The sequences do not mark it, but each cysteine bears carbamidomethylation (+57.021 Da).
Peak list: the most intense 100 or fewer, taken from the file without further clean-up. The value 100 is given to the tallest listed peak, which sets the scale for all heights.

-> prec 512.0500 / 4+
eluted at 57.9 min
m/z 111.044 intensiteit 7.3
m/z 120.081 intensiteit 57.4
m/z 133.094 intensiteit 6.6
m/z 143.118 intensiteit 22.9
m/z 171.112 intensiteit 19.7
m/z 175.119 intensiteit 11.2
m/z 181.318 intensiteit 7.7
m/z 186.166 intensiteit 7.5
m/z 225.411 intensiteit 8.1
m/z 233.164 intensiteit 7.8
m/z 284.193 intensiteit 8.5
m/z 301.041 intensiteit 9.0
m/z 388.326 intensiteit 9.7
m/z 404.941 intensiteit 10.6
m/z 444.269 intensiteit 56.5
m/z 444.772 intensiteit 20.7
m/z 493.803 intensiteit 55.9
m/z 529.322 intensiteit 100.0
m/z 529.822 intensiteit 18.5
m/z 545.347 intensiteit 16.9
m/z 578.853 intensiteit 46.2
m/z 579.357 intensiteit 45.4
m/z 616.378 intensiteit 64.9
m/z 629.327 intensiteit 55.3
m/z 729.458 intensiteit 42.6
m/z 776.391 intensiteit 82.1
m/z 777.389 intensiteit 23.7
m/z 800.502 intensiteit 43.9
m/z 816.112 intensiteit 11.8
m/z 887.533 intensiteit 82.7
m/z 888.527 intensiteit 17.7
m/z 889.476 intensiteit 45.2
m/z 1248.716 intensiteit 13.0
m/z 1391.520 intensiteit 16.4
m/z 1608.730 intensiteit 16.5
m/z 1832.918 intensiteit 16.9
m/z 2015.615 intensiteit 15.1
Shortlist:
1) GSGKGELFLVAVSAIAEKLR, 0.99
Mods: none | Theoretical neutral mass: 2044.1681 Da | Backbone bonds with an ion: 11 of 19 | Neutral mass: 2044.171 Da
Marked peaks: 120.081 -> immonium F, 143.118 -> int. VA-CO, 171.112 -> int. VA, 175.119 -> y1+, 444.269 -> y8++, 444.772 -> y8++ iso1, 493.803 -> y9++, 529.322 -> y10++, 529.822 -> y10++ iso1, 545.347 -> y4+, 578.853 -> y11++, 579.357 -> y11++ iso1, 616.378 -> y5+, 629.327 -> b7+, 729.458 -> y6+, 776.391 -> b8+, 777.389 -> b8+ iso1, 800.502 -> y7+, 887.533 -> y8+, 889.476 -> b9+

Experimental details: The sample material stems from Homo sapiens. Digest: trypsin. Fragmentation type: HCD.